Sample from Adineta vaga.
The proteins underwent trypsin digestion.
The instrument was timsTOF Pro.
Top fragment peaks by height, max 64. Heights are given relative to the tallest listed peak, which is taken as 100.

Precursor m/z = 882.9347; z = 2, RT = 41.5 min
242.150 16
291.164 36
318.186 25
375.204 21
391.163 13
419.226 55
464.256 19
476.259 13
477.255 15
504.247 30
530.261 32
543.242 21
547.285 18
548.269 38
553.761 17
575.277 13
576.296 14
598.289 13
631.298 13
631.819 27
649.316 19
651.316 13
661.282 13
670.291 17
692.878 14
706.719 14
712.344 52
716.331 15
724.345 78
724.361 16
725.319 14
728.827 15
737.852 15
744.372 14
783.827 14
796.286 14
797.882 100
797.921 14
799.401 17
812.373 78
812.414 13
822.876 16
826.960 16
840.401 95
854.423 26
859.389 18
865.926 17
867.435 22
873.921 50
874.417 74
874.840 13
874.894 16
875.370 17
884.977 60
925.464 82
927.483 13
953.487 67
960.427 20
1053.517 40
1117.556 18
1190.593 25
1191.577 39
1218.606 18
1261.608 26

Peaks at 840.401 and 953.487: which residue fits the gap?
Difference 113.086, in line with leucine or isoleucine (L/I) (residue mass 113.084).

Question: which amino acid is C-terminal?
Lysine, written K.

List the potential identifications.
GLFGEAHQIYTEQGSK (confidence 99%)

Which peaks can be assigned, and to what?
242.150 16 int QI
291.164 36 y3+
318.186 25 b3+
375.204 21 b4+
391.163 13 unassigned
419.226 55 y4+
464.256 19 unassigned
476.259 13 unassigned
477.255 15 unassigned
504.247 30 b5+
530.261 32 y5-H2O+
543.242 21 unassigned
547.285 18 a6+
548.269 38 y5+
553.761 17 unassigned
575.277 13 b6+
576.296 14 unassigned
598.289 13 unassigned
631.298 13 unassigned
631.819 27 unassigned
649.316 19 y6+
651.316 13 unassigned
661.282 13 unassigned
670.291 17 unassigned
692.878 14 unassigned
706.719 14 unassigned
712.344 52 b7+
716.331 15 unassigned
724.345 78 y13++
724.361 16 unassigned
725.319 14 unassigned
728.827 15 unassigned
737.852 15 b13++
744.372 14 unassigned
783.827 14 unassigned
796.286 14 unassigned
797.882 100 y14++
797.921 14 unassigned
799.401 17 unassigned
812.373 78 y7+
812.414 13 unassigned
822.876 16 unassigned
826.960 16 unassigned
840.401 95 b8+
854.423 26 y15++
859.389 18 unassigned
865.926 17 unassigned
867.435 22 unassigned
873.921 50 p-H2O++
874.417 74 p-NH3++
874.840 13 unassigned
874.894 16 unassigned
875.370 17 unassigned
884.977 60 unassigned
925.464 82 y8+
927.483 13 unassigned
953.487 67 b9+
960.427 20 unassigned
1053.517 40 y9+
1117.556 18 unassigned
1190.593 25 y10+
1191.577 39 unassigned
1218.606 18 unassigned
1261.608 26 y11+